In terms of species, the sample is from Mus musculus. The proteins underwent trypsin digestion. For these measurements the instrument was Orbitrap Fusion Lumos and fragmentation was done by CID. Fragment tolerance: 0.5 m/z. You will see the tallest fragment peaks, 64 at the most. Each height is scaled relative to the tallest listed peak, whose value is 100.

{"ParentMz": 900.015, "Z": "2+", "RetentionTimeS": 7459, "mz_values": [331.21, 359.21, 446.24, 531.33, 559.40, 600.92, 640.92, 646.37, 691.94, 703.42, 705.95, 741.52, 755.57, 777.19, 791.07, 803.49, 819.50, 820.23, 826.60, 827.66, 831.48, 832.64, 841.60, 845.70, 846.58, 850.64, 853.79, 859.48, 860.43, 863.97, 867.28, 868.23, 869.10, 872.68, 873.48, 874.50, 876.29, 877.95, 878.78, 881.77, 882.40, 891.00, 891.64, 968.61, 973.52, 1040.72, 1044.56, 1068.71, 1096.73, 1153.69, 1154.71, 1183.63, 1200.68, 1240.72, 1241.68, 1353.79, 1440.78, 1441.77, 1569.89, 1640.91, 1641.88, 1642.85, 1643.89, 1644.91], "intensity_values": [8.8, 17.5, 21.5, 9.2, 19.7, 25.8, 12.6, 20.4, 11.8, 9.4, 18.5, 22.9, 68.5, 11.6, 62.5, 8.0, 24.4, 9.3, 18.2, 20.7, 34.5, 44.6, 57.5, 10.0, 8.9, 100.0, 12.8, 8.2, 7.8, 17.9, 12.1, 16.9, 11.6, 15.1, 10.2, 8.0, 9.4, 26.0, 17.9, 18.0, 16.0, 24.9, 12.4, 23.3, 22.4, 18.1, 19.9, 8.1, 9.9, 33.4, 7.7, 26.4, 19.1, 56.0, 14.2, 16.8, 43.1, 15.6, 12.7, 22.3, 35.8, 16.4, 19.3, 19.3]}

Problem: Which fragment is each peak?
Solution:
755.57: y7
791.07: b14++
841.60: b15++
1240.72: y13
832.64: b15-H2O++
1440.78: y15
831.48: b6
1153.69: y12
1183.63: b10-NH3
600.92: b10++
891.00: precursor-H2O++
968.61: y10
973.52: b8
446.24: b2
646.37: b4
1044.56: b9
559.40: b3
1200.68: b10
705.95: b12++
826.60: y8
359.21: b1
1353.79: y14
1441.77: y15 13C
1241.68: y13 13C
1096.73: y11
703.42: b5
531.33: a3
331.21: a1
803.49: a6
1154.71: y12 13C

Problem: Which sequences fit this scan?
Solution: (+229.16)-ESLSGQAAARPLVATV
Conf.: 0.99
Runners-up: none close

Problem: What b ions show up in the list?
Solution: b1, b2, b3, b4, b5, b6, b8, b9, b10, b12, b14 and b15.

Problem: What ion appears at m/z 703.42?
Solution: What appears at m/z 703.42 is b5, namely the first 5 residues (ESLSG), charge 1+.

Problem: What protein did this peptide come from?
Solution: Cytochrome b-c1 complex subunit Rieske, mitochondrial (Uqcrfs1, Q9CR68), residues 53 to 68.